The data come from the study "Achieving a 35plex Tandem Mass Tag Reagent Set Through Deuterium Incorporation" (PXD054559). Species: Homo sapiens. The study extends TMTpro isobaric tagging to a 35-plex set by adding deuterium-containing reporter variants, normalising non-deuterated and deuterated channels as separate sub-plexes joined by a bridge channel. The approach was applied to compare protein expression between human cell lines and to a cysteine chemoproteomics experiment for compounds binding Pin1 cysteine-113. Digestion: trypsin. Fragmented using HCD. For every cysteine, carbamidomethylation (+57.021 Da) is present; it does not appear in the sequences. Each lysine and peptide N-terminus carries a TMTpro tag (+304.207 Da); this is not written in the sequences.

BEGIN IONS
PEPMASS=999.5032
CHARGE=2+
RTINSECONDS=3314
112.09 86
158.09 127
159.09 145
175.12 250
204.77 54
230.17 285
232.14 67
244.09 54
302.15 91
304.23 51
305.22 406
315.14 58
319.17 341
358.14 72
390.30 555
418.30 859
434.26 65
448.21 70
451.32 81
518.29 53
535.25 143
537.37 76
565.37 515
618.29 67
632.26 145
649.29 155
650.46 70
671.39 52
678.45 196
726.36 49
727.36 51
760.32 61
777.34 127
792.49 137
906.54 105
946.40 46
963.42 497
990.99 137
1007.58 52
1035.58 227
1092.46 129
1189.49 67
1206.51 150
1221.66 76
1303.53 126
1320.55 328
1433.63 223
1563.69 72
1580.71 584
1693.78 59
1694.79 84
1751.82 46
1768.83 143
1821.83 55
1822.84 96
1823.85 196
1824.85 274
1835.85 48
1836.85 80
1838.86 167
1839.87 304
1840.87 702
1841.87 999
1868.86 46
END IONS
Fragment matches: 175.12 y1 +R, 232.14 y2 +G, 319.17 y3 +S, 448.21 y4 +E, 535.25 y5 +S, 649.29 y6 +N, 777.34 y7 +Q, 963.42 y8 +W, 1092.46 y9 +E, 1206.51 y10 +N, 1320.55 y11 +N, 1433.63 y12 +I, 1580.71 y13 +F, 418.30 b1 +I, 565.37 b2 +F, 678.45 b3 +I, 792.49 b4 +N, 906.54 b5 +N, 1035.58 b6 +E, 1221.66 b7 +W, 158.09 y1-NH3, 302.15 y3-NH3, 632.26 y6-NH3, 760.32 y7-NH3, 946.40 y8-NH3, 1189.49 y10-NH3, 1303.53 y11-NH3, 1563.69 y13-NH3, 390.30 a1, 537.37 a2, 650.46 a3, 1007.58 a6, 990.99 prec-NH3²⁺, 244.09 NE internal, 315.14 WQ internal, 358.14 NNE internal, 112.09 immonium R-NH3, 159.09 immonium W, 305.22 intact tag
Candidates:
1. IFINNEWQNSESGR (confidence 99%)
Calculated monoisotopic mass: 1996.9927 Da
Precursor error: -0.4 ppm
Matched intensity: 65%
Cleavages seen: 13 of 13
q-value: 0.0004
Protein: Retinal dehydrogenase 2 (ALDH1A2, O94788)
Species: Homo sapiens